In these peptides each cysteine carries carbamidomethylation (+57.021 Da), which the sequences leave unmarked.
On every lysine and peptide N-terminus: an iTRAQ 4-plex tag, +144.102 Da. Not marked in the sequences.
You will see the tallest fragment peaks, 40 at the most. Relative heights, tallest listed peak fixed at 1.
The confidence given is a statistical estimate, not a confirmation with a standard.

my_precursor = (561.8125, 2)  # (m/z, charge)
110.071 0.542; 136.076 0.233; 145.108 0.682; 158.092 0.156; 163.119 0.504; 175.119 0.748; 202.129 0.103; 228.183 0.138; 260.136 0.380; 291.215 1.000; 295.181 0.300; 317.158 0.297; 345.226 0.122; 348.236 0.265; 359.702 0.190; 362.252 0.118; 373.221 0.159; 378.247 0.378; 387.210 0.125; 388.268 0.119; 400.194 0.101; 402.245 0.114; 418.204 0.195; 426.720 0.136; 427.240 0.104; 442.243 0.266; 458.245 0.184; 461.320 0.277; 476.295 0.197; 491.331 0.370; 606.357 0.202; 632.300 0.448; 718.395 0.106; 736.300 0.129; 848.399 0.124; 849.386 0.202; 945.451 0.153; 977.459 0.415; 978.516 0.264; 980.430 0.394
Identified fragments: 291.215 -> y1; 378.247 -> y2; 491.331 -> y3; 606.357 -> y4; 202.129 -> b1; 317.158 -> b2; 418.204 -> b3; 632.300 -> b5; 400.194 -> b3-H2O; 145.108 -> intact tag
Suggested sequence: GDTVDLSK (99%)
Mods: only the fixed ones
Elemental formula: C42[13C]6H83N11[15N]2O17
Precursor mass error: -6.0 ppm
Explained intensity: 35%
Bonds covered: 7 of 7
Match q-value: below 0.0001
Protein match: Alpha-N-acetylglucosaminidase (Naglu, O88325)
Residues: 719-726
Measured neutral mass: 1121.610 Da
Order not fixed by the main ion series: none

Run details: Material from Mus musculus was analysed. Experimental condition: material: sperm; itraq mix: Cmtm4 knockout and wild type. Digested with trypsin. Instrument = Q Exactive.